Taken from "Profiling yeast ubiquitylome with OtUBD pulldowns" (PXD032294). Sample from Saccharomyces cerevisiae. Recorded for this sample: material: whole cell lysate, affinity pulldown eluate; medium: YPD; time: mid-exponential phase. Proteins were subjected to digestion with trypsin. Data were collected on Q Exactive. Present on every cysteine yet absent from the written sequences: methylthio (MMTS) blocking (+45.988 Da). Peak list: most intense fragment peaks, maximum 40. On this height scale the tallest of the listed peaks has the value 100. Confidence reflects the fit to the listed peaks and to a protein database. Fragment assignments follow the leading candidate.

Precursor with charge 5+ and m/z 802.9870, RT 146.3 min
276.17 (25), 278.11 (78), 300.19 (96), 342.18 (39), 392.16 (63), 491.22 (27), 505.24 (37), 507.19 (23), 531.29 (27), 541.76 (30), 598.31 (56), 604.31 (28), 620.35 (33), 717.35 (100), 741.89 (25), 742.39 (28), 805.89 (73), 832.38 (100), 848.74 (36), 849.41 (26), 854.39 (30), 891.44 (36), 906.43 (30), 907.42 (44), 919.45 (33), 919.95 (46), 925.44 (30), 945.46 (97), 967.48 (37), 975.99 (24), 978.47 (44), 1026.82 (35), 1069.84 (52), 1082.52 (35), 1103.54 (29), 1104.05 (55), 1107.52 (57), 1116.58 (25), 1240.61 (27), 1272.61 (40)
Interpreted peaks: 531.29 [y4], 717.35 [y6 +GE], 832.38 [y7 +D], 945.46 [y8 +L], 1082.52 [y9 +H], 541.76 [y9^2], 598.31 [y10^2 +L], 805.89 [y14^2], 919.45 [y16^2 +NI], 975.99 [y17^2 +L], 1272.61 [y22^2], 848.74 [y22^3], 891.44 [y23^3 +K], 1026.82 [y27^3], 1069.84 [y28^3 +E], 1107.52 [y29^3 +I], 300.19 [b3 +SIV], 967.48 [y17-NH3^2], 1240.61 [y22-CH4SO^2], 276.17 [int. FK], 278.11 [int. YN], 342.18 [int. NNI], 392.16 [int. YNN], 491.22 [int. VYNN], 505.24 [int. YNNI], 919.95 [y16^2 M+1]
Sequence: SIVYNNIEGSDFKPYM[+15.9949]DALNIGKDDLHLDGELQDR (90%)
Calculated monoisotopic mass: 4009.9004 Da
Mass error: -0.4 ppm
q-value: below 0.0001
Protein: Cell membrane protein YLR413W (YLR413W, Q06689)
Protein positions: 487-521
Organism: Saccharomyces cerevisiae
Stretches of unproven order: S1-V3, Y4-N6, G9-F12, P14-A18, N20-I21, G22-D25, G30-E31, L32-R35